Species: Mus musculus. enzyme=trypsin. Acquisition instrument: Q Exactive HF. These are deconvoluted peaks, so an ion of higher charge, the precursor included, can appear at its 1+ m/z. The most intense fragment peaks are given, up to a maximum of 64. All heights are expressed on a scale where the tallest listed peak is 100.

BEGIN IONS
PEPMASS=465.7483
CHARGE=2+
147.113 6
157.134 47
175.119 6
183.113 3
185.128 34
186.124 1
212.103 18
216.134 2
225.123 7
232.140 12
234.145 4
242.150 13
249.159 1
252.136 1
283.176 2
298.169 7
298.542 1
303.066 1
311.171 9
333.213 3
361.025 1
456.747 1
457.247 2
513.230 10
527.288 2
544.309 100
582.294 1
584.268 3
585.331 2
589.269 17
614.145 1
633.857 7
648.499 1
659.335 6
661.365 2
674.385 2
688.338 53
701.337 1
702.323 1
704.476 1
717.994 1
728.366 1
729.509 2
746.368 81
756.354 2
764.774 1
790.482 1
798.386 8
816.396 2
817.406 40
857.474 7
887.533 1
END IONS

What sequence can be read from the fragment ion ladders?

The precursor sits at m/z 465.7483 with charge 2+, so the neutral mass is 929.482 Da.

y ladder, read from the C-terminal end, beginning with water plus a proton (19.018):
y1 147.113: +128.095 = K
y2 234.145: +87.032 = S
y3 333.213: +99.068 = V
y5 544.309: +211.096 = a gap (could be N + P, in either order)
y6 659.335: +115.026 = D
y7 746.368: +87.033 = S
y8 817.406: +71.038 = A
MH+ - last y ion: 113.08 = L/I

Reading, N- to C-terminus: LASD[gap 211.096]VSK (unresolved stretches are given as masses). Any L could be I.

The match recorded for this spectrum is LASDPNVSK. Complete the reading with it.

211.096: PN, 211.096 by calculation
Total: 929.482 Da calculated, 929.482 Da from the precursor.

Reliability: secure
Fragment matches:
ion	m/z
y1	147.113
y2	234.145
y3	333.213
y5	544.309
y6	659.335
y7	746.368
y8	817.406
b2	185.128
y2-H2O	216.134
y5-NH3	527.288
a2	157.134
precursor-H2O++	456.747
internal-PN	212.103
internal-PNV	311.171